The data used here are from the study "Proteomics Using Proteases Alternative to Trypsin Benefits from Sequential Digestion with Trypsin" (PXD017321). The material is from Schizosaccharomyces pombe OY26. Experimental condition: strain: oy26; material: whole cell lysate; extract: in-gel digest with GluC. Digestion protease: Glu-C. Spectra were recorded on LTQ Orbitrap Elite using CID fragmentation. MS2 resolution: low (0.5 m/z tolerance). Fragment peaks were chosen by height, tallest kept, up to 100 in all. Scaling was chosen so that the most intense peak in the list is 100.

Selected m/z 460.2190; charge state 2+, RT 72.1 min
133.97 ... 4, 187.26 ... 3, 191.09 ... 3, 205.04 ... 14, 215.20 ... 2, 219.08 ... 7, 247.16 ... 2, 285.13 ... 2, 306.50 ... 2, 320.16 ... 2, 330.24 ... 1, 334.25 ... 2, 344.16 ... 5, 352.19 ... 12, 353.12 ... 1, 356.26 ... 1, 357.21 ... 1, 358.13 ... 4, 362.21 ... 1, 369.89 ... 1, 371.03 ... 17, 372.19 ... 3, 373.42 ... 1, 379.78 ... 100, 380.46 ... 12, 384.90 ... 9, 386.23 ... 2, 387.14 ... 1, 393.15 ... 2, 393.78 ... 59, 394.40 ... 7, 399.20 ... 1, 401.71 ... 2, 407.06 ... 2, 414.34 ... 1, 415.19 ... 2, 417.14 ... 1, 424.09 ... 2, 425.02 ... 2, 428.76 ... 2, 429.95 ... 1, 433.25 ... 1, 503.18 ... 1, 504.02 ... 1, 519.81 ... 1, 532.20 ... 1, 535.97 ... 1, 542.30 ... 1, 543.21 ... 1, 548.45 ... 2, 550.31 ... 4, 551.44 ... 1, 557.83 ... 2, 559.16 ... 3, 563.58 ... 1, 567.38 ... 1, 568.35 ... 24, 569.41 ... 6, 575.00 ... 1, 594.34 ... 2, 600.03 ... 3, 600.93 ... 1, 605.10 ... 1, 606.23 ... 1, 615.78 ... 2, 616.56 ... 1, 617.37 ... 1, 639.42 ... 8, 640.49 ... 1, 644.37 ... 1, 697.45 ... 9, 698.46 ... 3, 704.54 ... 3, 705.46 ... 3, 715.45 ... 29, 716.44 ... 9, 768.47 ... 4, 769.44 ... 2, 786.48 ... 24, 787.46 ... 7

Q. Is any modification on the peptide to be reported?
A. No, none to report.

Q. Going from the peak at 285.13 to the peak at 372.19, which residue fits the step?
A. The gap amounts to 87.06; the matching residue is serine (S) at residue mass 87.03.

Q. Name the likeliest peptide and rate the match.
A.
1. FHSPVFAD | 99%

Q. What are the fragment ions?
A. 133.97 (y1), 205.04 (y2), 285.13 (b2), 334.25 (y3-18), 344.16 (a3), 352.19 (y3), 353.12 (y3 13C), 372.19 (b3), 384.90 (b7-18(2+)), 393.78 (b7(2+)), 550.31 (b5-18), 551.44 (b5-18 13C), 568.35 (b5), 569.41 (b5 13C), 697.45 (b6-18), 698.46 (b6-18 13C), 715.45 (b6), 716.44 (b6 13C), 768.47 (b7-18), 769.44 (b7-18 13C), 786.48 (b7), 787.46 (b7 13C)

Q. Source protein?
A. Probable glutamate--tRNA ligase, cytoplasmic (gus1, O13775), residues 660 to 667.